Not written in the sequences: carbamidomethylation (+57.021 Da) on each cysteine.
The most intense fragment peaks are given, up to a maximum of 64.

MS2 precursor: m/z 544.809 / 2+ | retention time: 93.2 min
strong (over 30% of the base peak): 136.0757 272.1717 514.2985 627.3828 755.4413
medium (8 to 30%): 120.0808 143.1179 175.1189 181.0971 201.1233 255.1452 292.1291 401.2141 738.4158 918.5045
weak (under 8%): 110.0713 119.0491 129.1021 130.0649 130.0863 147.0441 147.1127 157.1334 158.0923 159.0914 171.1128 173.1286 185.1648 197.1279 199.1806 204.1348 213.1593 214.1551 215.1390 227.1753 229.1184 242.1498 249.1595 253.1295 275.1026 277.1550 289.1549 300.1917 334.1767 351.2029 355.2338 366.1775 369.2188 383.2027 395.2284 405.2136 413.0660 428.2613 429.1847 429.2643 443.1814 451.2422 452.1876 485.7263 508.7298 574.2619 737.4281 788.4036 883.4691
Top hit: GLYQLLEPR
P(correct): 0.99
Calculated mass: 1087.6026 Da; Matched intensity: 76%; Bond coverage: 7 of 8; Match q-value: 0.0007; Protein: V-type proton ATPase subunit E 1 (ATP6V1E1, P11019); Residues: 123-131; Organism: Bos taurus; Observed mass: 1087.603 Da; Peptide ends: one end was not made by the enzyme
Interpreted peaks: 136.0757 immonium Y, 272.1717 y2, 627.3828 y5, 755.4413 y6, 514.2985 y4, 143.1179 a2, 292.1291 internal YQ, 918.5045 y7, 738.4158 y6-NH3, 401.2141 y3, 255.1452 y2-NH3, 175.1189 y1, 171.1128 b2, 369.2188 y6-H2O++, 227.1753 internal LL, 405.2136 internal LYQ, 334.1767 b3, 737.4281 y6-H2O, 199.1806 internal LL-CO, 242.1498 internal QL, 214.1551 internal QL-CO, 355.2338 internal QLL, 383.2027 y3-H2O, 249.1595 internal LY-CO, 158.0923 y1-NH3, 277.1550 internal LY, 451.2422 y7-NH3++

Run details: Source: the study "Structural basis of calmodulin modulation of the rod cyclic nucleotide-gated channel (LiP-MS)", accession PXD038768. Sample source (organism): Bos taurus. Digest: trypsin. Fragmentation by HCD; spectra measured on Orbitrap Exploris 480.